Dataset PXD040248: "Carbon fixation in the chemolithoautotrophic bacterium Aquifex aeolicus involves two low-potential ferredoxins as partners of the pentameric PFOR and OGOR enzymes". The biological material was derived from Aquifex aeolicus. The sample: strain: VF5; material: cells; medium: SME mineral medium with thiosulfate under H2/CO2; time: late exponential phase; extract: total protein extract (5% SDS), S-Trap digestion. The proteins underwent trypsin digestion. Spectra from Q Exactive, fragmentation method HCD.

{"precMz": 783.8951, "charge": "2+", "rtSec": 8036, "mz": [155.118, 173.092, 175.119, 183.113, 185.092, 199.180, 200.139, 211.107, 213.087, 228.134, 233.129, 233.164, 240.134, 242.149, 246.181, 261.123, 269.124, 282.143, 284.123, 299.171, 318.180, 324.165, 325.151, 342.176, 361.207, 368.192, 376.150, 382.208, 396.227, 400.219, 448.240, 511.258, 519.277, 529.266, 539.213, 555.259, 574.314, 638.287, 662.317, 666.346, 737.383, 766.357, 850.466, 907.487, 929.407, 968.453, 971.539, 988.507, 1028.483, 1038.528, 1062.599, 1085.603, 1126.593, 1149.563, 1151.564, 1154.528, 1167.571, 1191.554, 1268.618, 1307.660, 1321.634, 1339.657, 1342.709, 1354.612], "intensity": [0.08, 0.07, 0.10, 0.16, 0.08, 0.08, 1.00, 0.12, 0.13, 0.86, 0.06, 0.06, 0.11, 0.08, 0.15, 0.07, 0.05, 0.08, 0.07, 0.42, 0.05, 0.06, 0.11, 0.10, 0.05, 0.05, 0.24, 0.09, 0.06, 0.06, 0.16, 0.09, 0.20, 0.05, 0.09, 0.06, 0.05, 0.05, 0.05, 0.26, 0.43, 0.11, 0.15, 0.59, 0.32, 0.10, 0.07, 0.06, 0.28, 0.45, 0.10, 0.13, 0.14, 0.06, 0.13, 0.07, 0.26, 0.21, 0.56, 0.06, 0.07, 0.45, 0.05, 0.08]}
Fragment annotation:
173.09: internal-AT
200.14: a2
211.11: b2-NH3
228.13: b2
242.15: internal-GIA
246.18: y2
282.14: b3-NH3
299.17: b3
361.21: y3
382.21: b4-H2O
400.22: b4
448.24: y4
519.28: y5
529.27: b5
666.35: y6
737.38: y7
850.47: y8
907.49: y9
1038.53: y10
1149.56: y11-H2O
1167.57: y11
1268.62: y12
1339.66: y13
Best candidate: NLATEMGIAFASDVK [secure, 99%]
Modifications: none; Formula: C68H111N17O23S; Calculated monoisotopic mass: 1565.7759 Da; Mass error: -0.2 ppm; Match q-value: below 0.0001; Protein match: Pyrroline-5-carboxylate reductase (proC, O66553); Location: 46-60; Residues whose order the peaks leave open: N1-L2, V14-K15